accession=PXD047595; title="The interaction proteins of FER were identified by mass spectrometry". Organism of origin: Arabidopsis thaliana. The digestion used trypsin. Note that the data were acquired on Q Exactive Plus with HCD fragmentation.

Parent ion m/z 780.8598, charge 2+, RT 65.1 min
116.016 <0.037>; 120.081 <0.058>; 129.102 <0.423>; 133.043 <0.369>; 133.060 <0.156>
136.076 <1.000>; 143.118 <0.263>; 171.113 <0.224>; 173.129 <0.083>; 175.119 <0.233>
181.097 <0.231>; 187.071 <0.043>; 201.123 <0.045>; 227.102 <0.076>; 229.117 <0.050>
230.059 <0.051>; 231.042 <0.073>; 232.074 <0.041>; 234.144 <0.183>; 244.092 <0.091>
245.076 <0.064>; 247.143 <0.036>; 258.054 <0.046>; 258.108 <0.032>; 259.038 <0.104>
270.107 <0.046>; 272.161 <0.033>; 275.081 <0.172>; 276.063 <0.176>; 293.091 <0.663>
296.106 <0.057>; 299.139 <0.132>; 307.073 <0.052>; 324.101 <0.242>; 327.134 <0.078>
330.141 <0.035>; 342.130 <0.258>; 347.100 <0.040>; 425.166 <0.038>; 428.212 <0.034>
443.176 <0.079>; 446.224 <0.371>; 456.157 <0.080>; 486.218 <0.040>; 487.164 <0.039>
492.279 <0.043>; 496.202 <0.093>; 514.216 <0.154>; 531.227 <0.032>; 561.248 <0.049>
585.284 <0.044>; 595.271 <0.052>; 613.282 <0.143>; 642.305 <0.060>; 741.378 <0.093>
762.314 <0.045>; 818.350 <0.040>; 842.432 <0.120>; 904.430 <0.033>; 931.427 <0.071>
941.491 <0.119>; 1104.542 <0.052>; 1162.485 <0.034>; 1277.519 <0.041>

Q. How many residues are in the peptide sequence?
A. Residue count: 14.

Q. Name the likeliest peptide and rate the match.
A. AVLDAC(+57.02)LEQDPDSK
Posterior probability: 0.90
Could also be: n/a

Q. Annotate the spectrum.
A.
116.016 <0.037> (unknown); 120.081 <0.058> (unknown); 129.102 <0.423> (y1-H2O); 133.043 <0.369> (immonium C(cam)); 133.060 <0.156> (unknown)
136.076 <1.000> (unknown); 143.118 <0.263> (a2); 171.113 <0.224> (b2); 173.129 <0.083> (unknown); 175.119 <0.233> (unknown)
181.097 <0.231> (unknown); 187.071 <0.043> (unknown); 201.123 <0.045> (unknown); 227.102 <0.076> (unknown); 229.117 <0.050> (unknown)
230.059 <0.051> (unknown); 231.042 <0.073> (unknown); 232.074 <0.041> (unknown); 234.144 <0.183> (y2); 244.092 <0.091> (unknown)
245.076 <0.064> (unknown); 247.143 <0.036> (unknown); 258.054 <0.046> (unknown); 258.108 <0.032> (unknown); 259.038 <0.104> (unknown)
270.107 <0.046> (unknown); 272.161 <0.033> (unknown); 275.081 <0.172> (unknown); 276.063 <0.176> (unknown); 293.091 <0.663> (unknown)
296.106 <0.057> (unknown); 299.139 <0.132> (unknown); 307.073 <0.052> (unknown); 324.101 <0.242> (unknown); 327.134 <0.078> (unknown)
330.141 <0.035> (unknown); 342.130 <0.258> (unknown); 347.100 <0.040> (unknown); 425.166 <0.038> (unknown); 428.212 <0.034> (y4-H2O)
443.176 <0.079> (unknown); 446.224 <0.371> (y4); 456.157 <0.080> (unknown); 486.218 <0.040> (unknown); 487.164 <0.039> (unknown)
492.279 <0.043> (unknown); 496.202 <0.093> (unknown); 514.216 <0.154> (unknown); 531.227 <0.032> (unknown); 561.248 <0.049> (y5)
585.284 <0.044> (unknown); 595.271 <0.052> (unknown); 613.282 <0.143> (unknown); 642.305 <0.060> (unknown); 741.378 <0.093> (unknown)
762.314 <0.045> (unknown); 818.350 <0.040> (y7); 842.432 <0.120> (unknown); 904.430 <0.033> (unknown); 931.427 <0.071> (y8)
941.491 <0.119> (unknown); 1104.542 <0.052> (unknown); 1162.485 <0.034> (y10); 1277.519 <0.041> (y11)

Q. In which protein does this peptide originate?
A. S-adenosylmethionine synthase 1 (SAM1, P23686), residues 26 to 39 (other genes whose proteins hold it: 3).

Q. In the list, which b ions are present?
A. b2.